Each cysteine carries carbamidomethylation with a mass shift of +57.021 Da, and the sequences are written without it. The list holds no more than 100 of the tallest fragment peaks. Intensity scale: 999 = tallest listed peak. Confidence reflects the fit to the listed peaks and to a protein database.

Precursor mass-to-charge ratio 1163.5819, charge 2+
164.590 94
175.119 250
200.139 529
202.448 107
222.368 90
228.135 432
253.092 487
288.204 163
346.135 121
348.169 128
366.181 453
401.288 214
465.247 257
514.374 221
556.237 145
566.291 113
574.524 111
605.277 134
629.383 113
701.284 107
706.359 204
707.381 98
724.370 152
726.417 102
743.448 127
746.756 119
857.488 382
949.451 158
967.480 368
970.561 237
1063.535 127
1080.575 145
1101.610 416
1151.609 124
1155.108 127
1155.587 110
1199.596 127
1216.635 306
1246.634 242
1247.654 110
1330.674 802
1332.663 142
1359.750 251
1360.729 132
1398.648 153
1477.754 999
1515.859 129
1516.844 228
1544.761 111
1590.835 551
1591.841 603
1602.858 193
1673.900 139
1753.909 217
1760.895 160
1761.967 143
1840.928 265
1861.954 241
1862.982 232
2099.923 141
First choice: NIGSNSYLFNDMINNDIILR
P(correct): 99%
Modifications: none | Theoretical neutral mass: 2325.1423 Da | Intensity explained: 52% | Precursor neutral mass: 2325.149 Da | Residues whose order the peaks leave open: N1-I2, G3-N5, N15-D16
Peaks accounted for: y1 at 175.119 | a2 at 200.139 | b2 at 228.135 | y2 at 288.204 | internal GSNS at 346.135 | y3 at 401.288 | y4 at 514.374 | b6-NH3 at 556.237 | y6-NH3 at 726.417 | y6 at 743.448 | y7 at 857.488 | y8 at 970.561 | y9 at 1101.610 | y10-NH3 at 1199.596 | y10 at 1216.635 | y11 at 1330.674 | y12 at 1477.754 | y13 at 1590.835 | y13 M+1 at 1591.841 | y14 at 1753.909 | y15 at 1840.928
Another precursor seems to contribute: HDIVTSASGVIALLNEEETSLK (2+, m/z 1163.62): b2 at 253.092 | b3 at 366.181 | b4 at 465.247 | b5 at 566.291 | y6 at 706.359 | y8 at 949.451 | b11 at 1080.575 | b12 at 1151.609 | y15 at 1602.858 | y16 at 1673.900

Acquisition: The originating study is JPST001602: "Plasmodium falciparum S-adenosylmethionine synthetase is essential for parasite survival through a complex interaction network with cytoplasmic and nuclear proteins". Experimental condition: organism: Plasmodium falciparum; strain: NF54; extract: streptavidin pull-down of biotinylated proteins; method: nanoLC-MS/MS Orbitrap Exploris 480 DDA positive mode. enzyme=trypsin. How were the ions fragmented? By HCD.